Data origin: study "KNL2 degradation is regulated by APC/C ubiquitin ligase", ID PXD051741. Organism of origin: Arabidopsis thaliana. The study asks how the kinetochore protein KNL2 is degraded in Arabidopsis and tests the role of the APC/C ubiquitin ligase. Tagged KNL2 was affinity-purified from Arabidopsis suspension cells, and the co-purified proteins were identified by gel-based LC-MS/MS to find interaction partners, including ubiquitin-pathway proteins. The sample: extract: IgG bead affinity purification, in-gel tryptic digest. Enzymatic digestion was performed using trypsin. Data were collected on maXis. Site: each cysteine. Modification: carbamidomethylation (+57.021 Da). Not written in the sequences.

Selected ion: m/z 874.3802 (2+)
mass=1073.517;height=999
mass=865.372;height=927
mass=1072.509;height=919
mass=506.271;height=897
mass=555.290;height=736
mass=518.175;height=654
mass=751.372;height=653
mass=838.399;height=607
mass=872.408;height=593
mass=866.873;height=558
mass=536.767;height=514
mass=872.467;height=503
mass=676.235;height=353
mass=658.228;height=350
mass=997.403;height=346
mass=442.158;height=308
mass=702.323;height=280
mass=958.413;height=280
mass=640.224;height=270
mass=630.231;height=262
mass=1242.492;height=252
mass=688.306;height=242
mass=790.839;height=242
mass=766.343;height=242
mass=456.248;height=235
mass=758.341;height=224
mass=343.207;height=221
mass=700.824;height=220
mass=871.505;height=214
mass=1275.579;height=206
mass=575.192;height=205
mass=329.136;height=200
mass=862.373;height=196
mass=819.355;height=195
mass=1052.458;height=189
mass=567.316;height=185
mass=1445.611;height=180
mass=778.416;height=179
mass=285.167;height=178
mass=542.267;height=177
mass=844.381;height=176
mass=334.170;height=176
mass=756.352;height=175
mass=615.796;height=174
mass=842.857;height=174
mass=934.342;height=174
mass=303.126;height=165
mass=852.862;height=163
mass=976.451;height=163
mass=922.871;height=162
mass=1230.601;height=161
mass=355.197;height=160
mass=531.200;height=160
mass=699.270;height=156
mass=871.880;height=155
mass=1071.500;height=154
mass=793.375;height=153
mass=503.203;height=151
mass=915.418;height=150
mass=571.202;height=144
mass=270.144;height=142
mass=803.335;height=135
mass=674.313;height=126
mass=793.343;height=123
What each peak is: y4 (506.271); b5 (518.175); y10 2+ (536.767); b6 (575.192); y12 2+ (615.796); b7-H2O (658.228); b7 (676.235); y7 (751.372); y15 2+ (766.343); y8 (838.399); precursor-H2O 2+ (865.372); b10 (997.403); y10 (1072.509); y10 M+1 (1073.517); y12 (1230.601); b13 (1242.492)
Peptide matches:
* SEEGDGTPHSSASPFSR | 90%
PTMs: none
Precursor error: +0.8 ppm
Matched intensity: 44%
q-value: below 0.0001
Order taken from the database: S1-E2, E3-D5, P8-H9, S11-S13, P14-R17